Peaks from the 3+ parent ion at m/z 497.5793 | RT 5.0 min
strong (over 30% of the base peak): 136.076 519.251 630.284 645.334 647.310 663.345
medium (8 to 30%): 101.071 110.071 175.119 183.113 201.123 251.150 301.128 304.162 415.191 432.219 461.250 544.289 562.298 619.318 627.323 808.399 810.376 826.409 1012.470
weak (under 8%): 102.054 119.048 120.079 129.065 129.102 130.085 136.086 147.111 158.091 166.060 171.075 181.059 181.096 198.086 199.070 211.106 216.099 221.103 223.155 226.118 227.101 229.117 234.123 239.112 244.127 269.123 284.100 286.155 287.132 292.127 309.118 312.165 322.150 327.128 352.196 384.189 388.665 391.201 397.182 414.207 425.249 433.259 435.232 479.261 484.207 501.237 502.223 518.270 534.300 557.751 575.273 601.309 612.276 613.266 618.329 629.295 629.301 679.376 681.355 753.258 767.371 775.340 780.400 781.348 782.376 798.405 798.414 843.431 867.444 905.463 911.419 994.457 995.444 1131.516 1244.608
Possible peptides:
- EVLHTTYQSQER | very high, 99%
Molecular formula: C63H99N19O23; Theoretical neutral mass: 1489.7161 Da; Mass error: -0.0 ppm; Share of listed intensity explained: 66%; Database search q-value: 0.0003; Order taken from the database: E1-V2
Assignments: 175.119 [y1]; 304.162 [y2]; 432.219 [y3]; 519.251 [y4]; 647.310 [y5]; 810.376 [y6]; 911.419 [y7]; 1012.470 [y8]; 575.273 [y9^2+]; 229.117 [b2]; 479.261 [b4]; 681.355 [b6]; 158.091 [y1-17]; 286.155 [y2-18]; 287.132 [y2-17]; 414.207 [y3-18]; 415.191 [y3-17]; 501.237 [y4-18]; 502.223 [y4-17]; 629.301 [y5-18]; 630.284 [y5-17]; 397.182 [y6-17^2+]; 994.457 [y8-18]; 995.444 [y8-17]; 1131.516 [y9-18]; 1244.608 [y10-18]; 211.106 [b2-18]; 461.250 [b4-18]; 562.298 [b5-18]; 663.345 [b6-18]; 826.409 [b7-18]; 102.054 [a1]; 201.123 [a2]; 198.086 [internal QS-18]; 216.099 [internal QS]; 221.103 [internal HT-18]; 223.155 [internal LH-28]; 239.112 [internal HT]; 251.150 [internal LH]; 292.127 [internal YQ]; 352.196 [internal LHT]; 101.071 [imm(Q)]; 110.071 [imm(H)]; 136.076 [imm(Y)]

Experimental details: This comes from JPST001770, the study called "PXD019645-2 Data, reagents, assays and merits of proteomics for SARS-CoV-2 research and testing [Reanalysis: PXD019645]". The peptides come from proteins digested with trypsin. The mass spectrometer used for acquisition was Orbitrap Fusion Lumos.